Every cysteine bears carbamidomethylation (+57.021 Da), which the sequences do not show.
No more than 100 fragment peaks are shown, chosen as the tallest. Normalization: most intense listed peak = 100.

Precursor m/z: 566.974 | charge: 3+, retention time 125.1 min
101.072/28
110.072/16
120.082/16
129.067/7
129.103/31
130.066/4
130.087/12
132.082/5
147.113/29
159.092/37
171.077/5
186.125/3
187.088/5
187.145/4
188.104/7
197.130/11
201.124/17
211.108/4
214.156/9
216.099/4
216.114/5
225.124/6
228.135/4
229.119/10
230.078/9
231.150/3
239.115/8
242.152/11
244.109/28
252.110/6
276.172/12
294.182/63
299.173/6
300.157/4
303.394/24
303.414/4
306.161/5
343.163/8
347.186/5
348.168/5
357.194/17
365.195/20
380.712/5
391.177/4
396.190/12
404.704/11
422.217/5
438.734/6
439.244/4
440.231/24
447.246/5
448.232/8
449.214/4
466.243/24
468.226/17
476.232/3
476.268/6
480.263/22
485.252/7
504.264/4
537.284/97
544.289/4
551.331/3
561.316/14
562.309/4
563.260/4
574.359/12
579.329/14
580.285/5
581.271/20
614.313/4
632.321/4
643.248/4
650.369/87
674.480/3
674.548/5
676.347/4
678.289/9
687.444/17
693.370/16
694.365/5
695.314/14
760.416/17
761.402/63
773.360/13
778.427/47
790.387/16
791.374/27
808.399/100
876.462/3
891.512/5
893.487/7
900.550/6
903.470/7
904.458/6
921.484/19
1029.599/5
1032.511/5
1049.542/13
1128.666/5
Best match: LNHTLNDLQIGWFK (prob. 99%)
PTMs: none | Formula: C79H119N21O21 | Theoretical neutral mass: 1697.8889 Da | Cleavages seen: 12 of 13 | Source protein: Aconitate hydratase, mitochondrial (mAcon1, Q9VIE8) | Location: 761-774 | Observed mass: 1697.900 Da | Order not shown by the fragments: L1-N2
Peak labels: y1 (147.113), y2 (294.182), y3 (480.263), y4 (537.284), y5 (650.369), y6 (778.427), y7 (891.512), b2 (228.135), b3 (365.195), b4 (466.243), b5 (579.329), b6 (693.370), b6++ (347.186), b7 (808.399), b7++ (404.704), b8 (921.484), b9 (1049.542), y1-H2O (129.103), y1-NH3 (130.087), y2-H2O (276.172), y6-NH3 (761.402), b2-NH3 (211.108), b3-NH3 (348.168), b4-H2O (448.232), b4-NH3 (449.214), b5-H2O (561.316), b6-NH3 (676.347), b7-H2O (790.387), b7-NH3 (791.374), b7-NH3++ (396.190), b8-H2O (903.470), b8-NH3 (904.458), b9-NH3 (1032.511), b12-H2O++ (694.365), a5 (551.331), a8 (893.487), internal DL-CO (201.124), internal LQ-CO (214.156), internal GW-CO (216.114), internal DL (229.119), internal ND (230.078), internal HT (239.115), internal LQ (242.152), internal GW (244.109), internal NH (252.110), internal QIG (299.173), internal LND (343.163), internal IGW (357.194), internal GWF (391.177), internal QIGW (485.252), internal IGWF (504.264), Imm-Q (101.072), Imm-H (110.072), Imm-F (120.082), Imm-W (159.092)

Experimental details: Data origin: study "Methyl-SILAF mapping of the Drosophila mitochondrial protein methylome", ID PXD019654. Taxonomy: Drosophila melanogaster. The proteins underwent trypsin digestion. Note that fragmentation was by HCD.